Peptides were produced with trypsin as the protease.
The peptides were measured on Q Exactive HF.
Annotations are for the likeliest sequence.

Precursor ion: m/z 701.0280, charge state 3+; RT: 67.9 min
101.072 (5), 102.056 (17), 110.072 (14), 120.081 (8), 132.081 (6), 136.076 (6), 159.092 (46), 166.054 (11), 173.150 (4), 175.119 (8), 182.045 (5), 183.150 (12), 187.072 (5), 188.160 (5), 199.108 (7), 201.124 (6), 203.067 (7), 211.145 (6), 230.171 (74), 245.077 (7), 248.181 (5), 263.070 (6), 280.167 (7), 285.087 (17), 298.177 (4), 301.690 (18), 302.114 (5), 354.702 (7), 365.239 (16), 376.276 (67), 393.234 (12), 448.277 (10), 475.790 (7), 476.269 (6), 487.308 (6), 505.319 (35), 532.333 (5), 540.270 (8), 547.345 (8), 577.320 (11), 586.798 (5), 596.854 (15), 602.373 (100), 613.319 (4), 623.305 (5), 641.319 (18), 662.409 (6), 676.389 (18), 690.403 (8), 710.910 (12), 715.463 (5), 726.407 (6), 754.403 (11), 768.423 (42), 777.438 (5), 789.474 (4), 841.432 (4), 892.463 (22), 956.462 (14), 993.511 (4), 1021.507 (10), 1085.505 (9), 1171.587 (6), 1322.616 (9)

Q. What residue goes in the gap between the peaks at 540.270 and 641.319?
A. The observed gap, 101.049, agrees with the residue mass of threonine (T), 101.048.

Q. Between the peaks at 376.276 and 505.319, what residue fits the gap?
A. The two peaks differ by 129.043; this matches glutamate (E), residue mass 129.043.

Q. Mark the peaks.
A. 376.276: y1 | 505.319: y2 | 602.373: y3 | 301.690: y3 2+ | 715.463: y4 | 393.234: b1 | 540.270: b2 | 641.319: b3 | 754.403: b4 | 841.432: b5 | 956.462: b6 | 1085.505: b7 | 487.308: y2-H2O | 476.269: b2-CH4SO | 577.320: b3-CH4SO | 623.305: b3-H2O | 690.403: b4-CH4SO | 777.438: b5-CH4SO | 892.463: b6-CH4SO | 1021.507: b7-CH4SO | 1322.616: b9-CH4SO | 365.239: a1 | 613.319: a3 | 726.407: a4 | 183.150: int. IP-CO | 201.124: int. IS | 203.067: int. SD | 211.145: int. IP | 245.077: int. DE | 302.114: int. WD | 102.056: Imm-E | 136.076: Imm-Y | 159.092: Imm-W | 230.171: tag ion

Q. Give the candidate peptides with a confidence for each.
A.
1) (+229.16)-YM(+15.99)TISDEWDIPEK(+229.16) (0.99)